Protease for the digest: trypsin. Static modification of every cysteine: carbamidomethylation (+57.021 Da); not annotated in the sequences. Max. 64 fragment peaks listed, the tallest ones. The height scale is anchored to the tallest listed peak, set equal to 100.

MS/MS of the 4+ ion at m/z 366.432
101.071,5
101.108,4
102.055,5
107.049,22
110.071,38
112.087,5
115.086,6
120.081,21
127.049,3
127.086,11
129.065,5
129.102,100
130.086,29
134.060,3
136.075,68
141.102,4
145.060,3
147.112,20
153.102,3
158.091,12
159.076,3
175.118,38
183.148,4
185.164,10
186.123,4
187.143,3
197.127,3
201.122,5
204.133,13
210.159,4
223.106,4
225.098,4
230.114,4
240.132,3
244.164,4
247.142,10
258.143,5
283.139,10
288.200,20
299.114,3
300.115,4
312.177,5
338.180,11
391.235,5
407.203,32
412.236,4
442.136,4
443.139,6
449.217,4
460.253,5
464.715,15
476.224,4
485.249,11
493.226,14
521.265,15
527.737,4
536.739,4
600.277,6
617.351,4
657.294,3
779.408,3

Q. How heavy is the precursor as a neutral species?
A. Take the m/z, subtract 1.00728, multiply what remains by 4, and you get 1461.699 Da.

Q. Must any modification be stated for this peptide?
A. No, none to report.

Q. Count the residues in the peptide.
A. Residue count: 12.

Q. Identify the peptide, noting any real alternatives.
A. {"KVYSGDGRDFYR": "near certain"}

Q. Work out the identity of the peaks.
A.
  136.075 imm. Y
  175.118 y1
  407.203 y6 2+
  120.081 imm. F
  464.715 y7 2+
  493.226 y8 2+
  158.091 y1-NH3
  485.249 y3
  338.180 y2
  600.277 y4
  460.253 b4-H2O
  391.235 b3
  112.087 imm. R-NH3
  527.737 y9-H2O 2+
  476.224 internal GRDF
  210.159 b2-H2O
  101.108 a1
  536.739 y9 2+

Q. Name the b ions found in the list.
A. b3.

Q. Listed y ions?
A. y1, y2, y3, y4, y6, y7, y8 and y9.

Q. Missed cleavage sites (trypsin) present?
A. 2 (after K1 and R8).